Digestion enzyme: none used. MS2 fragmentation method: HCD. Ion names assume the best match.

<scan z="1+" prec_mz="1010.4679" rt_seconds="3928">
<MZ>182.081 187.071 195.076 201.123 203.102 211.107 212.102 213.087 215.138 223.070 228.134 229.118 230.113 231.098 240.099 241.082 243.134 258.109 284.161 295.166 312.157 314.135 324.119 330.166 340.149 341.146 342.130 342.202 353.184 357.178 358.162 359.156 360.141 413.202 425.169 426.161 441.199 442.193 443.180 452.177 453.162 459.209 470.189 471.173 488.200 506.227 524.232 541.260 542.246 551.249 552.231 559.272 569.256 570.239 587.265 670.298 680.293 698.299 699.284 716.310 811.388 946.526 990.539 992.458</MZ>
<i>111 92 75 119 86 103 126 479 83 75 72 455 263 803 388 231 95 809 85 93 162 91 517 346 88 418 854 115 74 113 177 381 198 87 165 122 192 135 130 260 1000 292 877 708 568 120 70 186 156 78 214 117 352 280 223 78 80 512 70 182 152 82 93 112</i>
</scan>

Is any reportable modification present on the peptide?
No, there is none to report.

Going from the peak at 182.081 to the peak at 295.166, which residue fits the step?
The gap equals 113.085 and corresponds to leucine or isoleucine (L/I), which has a residue mass of 113.084.

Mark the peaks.
182.08	y1 +Y
295.17	y2 +L
258.11	b2 +QE
359.16	b3 +T
488.20	b4 +E
587.27	b5 +V
716.31	b6 +E
470.19	b4-H2O
471.17	b4-NH3
569.26	b5-H2O
570.24	b5-NH3
698.30	b6-H2O
699.28	b6-NH3
811.39	b7-H2O
230.11	a2
559.27	a5
992.46	precursor-H2O
312.16	internal-TEV-H2O
330.17	internal-TEV
340.15	internal-EVE-H2O
342.13	internal-ETE-H2O
342.20	internal-VEL
358.16	internal-EVE
360.14	internal-ETE
459.21	internal-ETEV

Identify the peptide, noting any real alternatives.
QETEVELY
Match probability: 99%